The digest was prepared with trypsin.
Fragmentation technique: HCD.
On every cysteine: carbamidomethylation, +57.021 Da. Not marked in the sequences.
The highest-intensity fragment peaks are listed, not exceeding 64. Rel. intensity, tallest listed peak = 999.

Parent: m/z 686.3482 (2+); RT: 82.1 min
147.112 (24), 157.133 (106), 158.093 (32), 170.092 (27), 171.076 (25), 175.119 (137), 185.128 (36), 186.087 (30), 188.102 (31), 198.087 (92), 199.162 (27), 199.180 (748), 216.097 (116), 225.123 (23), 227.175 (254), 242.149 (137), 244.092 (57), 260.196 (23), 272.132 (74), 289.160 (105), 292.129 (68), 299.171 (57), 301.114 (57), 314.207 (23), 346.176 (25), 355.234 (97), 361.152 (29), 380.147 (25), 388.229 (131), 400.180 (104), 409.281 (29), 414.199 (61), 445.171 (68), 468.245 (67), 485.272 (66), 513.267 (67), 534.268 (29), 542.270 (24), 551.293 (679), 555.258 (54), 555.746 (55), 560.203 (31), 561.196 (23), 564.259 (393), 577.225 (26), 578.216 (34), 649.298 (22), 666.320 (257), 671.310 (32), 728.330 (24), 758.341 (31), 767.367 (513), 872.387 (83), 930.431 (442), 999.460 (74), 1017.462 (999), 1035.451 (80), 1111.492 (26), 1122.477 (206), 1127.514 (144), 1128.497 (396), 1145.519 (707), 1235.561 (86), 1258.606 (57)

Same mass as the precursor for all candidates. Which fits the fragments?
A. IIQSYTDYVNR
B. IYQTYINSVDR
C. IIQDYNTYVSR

Answer: A
Matched b and y ions per candidate: 12 for A, 2 for B and 6 for C.

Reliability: very high
Annotated peaks: {"158.093": "y1-NH3", "175.119": "y1", "188.102": "int QS-CO", "198.087": "int QS-H2O", "199.180": "a2", "216.097": "int QS", "227.175": "b2", "242.149": "int IQ", "272.132": "y2-NH3", "289.160": "y2", "355.234": "b3", "380.147": "int YTD", "388.229": "y3", "534.268": "y4-NH3", "551.293": "y4", "564.259": "y9-H2O++", "649.298": "y5-NH3", "666.320": "y5", "767.367": "y6", "930.431": "y7", "999.460": "y8-H2O", "1017.462": "y8", "1127.514": "y9-H2O", "1128.497": "y9-NH3", "1145.519": "y9", "1258.606": "y10"}